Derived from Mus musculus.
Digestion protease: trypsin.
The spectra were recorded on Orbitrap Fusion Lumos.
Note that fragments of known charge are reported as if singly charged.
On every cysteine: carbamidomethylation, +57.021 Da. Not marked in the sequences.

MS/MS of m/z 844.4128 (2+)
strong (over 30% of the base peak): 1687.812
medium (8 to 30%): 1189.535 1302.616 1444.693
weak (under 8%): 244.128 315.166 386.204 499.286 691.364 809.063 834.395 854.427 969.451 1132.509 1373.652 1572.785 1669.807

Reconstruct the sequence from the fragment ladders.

A precursor at m/z 844.4128 with charge 2+ means a neutral mass of 1686.811 Da.

y series read C-terminus first; origin at water plus a proton (19.018):
y ion 691.364: +672.346 = residues not identified by this step
y ion 854.427: +163.063 = Y
y ion 969.451: +115.024 = D
y ion 1132.509: +163.058 = Y
y ion 1189.535: +57.026 = G
y ion 1302.616: +113.081 = L/I
y ion 1373.652: +71.036 = A
y ion 1444.693: +71.041 = A
y ion 1572.785: +128.092 = K
Delta (MH+ - last y): 115.03 = D

b series, reading in from the N-terminus, initial value a proton (1.007):
b2 244.128: +243.121 = a gap that may be D + K, or G + W, or R + S (this step gives no order)
b3 315.166: +71.038 = A
b4 386.204: +71.038 = A
b5 499.286: +113.082 = L/I
b ion 834.395: +335.109 = residues not identified by this step

That gives DKAALGYDY[672.346]; these steps do not settle the rest. L = Leu or Ile.

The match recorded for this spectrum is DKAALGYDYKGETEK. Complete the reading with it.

672.346 Da is KGETEK, whose residues add up to 672.344.
Calculated mass 1686.810 Da; observed 1686.811 Da.

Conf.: 0.99
Marked peaks: b2 at 244.13, b3 at 315.17, b4 at 386.20, b5 at 499.29, y6 at 691.36, b8 at 834.40, y7 at 854.43, y8 at 969.45, y9 at 1132.51, y10 at 1189.54, y11 at 1302.62, y12 at 1373.65, y13 at 1444.69, y14 at 1572.79, p at 1687.81